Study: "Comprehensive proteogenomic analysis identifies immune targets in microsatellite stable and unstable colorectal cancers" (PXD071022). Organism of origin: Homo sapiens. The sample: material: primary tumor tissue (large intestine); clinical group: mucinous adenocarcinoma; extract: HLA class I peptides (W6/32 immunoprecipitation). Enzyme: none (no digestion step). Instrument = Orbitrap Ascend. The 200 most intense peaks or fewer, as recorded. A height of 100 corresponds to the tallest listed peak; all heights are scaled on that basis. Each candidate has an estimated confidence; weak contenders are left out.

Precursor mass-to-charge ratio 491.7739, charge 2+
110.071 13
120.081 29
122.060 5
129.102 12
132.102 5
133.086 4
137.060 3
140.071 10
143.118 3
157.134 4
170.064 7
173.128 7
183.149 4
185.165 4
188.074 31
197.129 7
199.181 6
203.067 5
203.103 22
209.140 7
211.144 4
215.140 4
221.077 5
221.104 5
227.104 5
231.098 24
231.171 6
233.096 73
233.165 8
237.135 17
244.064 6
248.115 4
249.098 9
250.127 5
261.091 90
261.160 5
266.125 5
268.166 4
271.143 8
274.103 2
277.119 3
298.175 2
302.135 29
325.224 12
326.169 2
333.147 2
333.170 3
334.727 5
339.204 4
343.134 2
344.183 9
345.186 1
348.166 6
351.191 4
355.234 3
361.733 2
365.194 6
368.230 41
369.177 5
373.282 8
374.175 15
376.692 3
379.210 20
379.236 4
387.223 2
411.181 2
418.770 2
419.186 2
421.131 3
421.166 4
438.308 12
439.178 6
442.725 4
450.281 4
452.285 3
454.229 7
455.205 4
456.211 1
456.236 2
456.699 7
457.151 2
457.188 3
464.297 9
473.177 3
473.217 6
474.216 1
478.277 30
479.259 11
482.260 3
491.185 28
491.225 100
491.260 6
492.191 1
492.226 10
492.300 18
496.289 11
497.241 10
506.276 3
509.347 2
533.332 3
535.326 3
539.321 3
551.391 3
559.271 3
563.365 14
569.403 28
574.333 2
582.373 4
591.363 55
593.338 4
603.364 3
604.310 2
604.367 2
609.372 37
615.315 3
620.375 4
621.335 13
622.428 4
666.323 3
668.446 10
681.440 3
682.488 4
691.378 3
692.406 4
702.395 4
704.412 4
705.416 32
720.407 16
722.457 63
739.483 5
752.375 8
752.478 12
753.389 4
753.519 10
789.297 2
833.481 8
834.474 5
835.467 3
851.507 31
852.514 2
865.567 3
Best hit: MEILQHVI (0.99)
Modifications: none
Elemental formula: C44H75N11O12S
Precursor mass error: +1.5 ppm
Bond coverage: 7 of 7
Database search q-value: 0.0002
Source protein: DNA-binding protein inhibitor ID-2 (ID2, Q02363)
Protein positions: 62-69
Organism: Homo sapiens
Observed mass: 981.533 Da
Residues whose order the peaks leave open: none
Marked peaks:
  132.102 y1
  231.171 y2
  368.230 y3
  496.289 y4
  609.372 y5
  722.457 y6
  361.733 y6(2+)
  851.507 y7
  261.091 b2
  374.175 b3
  615.315 b5
  752.375 b6
  376.692 b6(2+)
  478.277 y4-H2O
  479.259 y4-NH3
  833.481 y7-H2O
  834.474 y7-NH3
  233.096 a2
  355.234 int(ILQ)
  365.194 int(QHV)
  379.210 int(LQH)
  110.071 imm(H)
Likely interfering peptide: TEALPVKLI, 2+, precursor 492.31. Ions: b2 231.098, b3 302.135, y3 373.282, y5 569.403, y6 682.488, y7 753.519, b8 852.514